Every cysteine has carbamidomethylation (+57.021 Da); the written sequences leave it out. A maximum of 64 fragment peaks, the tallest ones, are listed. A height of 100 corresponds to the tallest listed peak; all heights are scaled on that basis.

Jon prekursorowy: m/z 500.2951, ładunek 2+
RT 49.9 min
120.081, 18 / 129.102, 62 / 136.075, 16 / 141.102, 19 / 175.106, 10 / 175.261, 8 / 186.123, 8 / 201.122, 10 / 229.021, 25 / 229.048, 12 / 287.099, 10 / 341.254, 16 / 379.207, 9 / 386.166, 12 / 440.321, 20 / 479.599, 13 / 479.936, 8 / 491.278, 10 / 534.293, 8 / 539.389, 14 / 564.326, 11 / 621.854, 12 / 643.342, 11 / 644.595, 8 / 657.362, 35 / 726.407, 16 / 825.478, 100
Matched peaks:
175.106  y2
341.254  b3
440.321  b4
539.389  b5
825.478  b9
386.166  y5-H2O
287.099  internal GDGG
Peptide matches:
  KLVVVGDGGVG [good]
Chemical formula: C44H78N12O14; Theoretical neutral mass: 998.5760 Da; Precursor mass error: -0.4 ppm; Share of listed intensity explained: 36%; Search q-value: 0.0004; Protein match: Ras-related protein M-Ras (MRAS, O14807); Position in protein: 15-25

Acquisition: Species: Homo sapiens. Experimental condition: material: frontal cortex; clinical group: Alzheimer's disease. Proteins were proteolysed with Lys-N. Fragmentation was carried out by HCD, with Orbitrap Eclipse as the instrument.